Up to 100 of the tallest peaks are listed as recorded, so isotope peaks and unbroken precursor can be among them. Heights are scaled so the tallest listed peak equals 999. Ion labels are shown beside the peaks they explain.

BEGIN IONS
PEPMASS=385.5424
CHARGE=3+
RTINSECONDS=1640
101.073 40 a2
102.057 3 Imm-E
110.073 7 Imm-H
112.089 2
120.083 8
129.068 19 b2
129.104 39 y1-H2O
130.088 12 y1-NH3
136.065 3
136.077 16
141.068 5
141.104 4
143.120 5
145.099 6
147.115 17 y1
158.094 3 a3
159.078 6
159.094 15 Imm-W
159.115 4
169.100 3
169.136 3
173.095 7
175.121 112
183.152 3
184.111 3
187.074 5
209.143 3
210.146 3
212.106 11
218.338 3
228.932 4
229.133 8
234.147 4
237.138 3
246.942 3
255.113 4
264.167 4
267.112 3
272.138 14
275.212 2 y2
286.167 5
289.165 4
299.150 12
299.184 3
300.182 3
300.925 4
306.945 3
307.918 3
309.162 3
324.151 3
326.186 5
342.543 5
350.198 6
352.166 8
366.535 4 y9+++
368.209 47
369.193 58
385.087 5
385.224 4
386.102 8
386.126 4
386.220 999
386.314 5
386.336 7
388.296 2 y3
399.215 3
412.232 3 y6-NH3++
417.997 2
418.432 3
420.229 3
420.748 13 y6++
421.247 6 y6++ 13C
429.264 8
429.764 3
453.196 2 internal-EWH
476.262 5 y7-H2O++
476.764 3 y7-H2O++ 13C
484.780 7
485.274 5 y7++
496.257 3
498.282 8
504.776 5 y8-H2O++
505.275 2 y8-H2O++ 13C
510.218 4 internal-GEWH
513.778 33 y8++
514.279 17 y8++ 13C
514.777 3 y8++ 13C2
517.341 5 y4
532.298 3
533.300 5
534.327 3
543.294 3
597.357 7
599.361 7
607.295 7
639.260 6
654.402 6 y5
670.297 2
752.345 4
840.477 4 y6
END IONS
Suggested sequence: GAGEWHELKK
Confidence: 99%
Monoisotopic mass: 1153.5880 Da
Error: +15.0 ppm
Intensity explained: 15%
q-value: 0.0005
Precursor neutral mass: 1153.605 Da

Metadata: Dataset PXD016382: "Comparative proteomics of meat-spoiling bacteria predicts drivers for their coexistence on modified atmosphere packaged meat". The sample: material: bacterial cells; medium: meat simulation medium; time: exponential growth phase. Protease: trypsin. Mass spectrometer Q Exactive HF-X, fragmentation HCD.